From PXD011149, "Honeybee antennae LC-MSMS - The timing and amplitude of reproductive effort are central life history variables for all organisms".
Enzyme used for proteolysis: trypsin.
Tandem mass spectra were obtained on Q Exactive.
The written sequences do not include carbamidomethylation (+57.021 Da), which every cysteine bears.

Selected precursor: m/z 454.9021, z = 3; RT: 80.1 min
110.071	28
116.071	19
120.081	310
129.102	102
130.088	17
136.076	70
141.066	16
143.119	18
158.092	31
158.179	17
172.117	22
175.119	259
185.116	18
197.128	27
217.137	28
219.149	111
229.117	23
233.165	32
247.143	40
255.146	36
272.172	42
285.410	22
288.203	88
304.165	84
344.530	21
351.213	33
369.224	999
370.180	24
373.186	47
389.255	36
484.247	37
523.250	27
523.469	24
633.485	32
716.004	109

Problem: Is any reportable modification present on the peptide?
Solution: The answer is no.

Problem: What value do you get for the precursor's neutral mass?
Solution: 1361.684 Da. Working: subtract the proton mass 1.00728 from the m/z, then multiply by 3.

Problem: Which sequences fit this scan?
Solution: FVGLMSMIDPPR - 0.99

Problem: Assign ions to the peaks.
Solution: 369.224: y(3), 120.081: F immonium, 175.119: y(1), 219.149: a(2), 304.165: b(3), 272.172: y(2), 247.143: b(2), 484.247: y(4), 255.146: y(2)-NH3, 351.213: y(3)-H2O, 158.092: y(1)-NH3, 229.117: int ID, 185.116: y(3)²⁺

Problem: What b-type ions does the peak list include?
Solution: b2 and b3.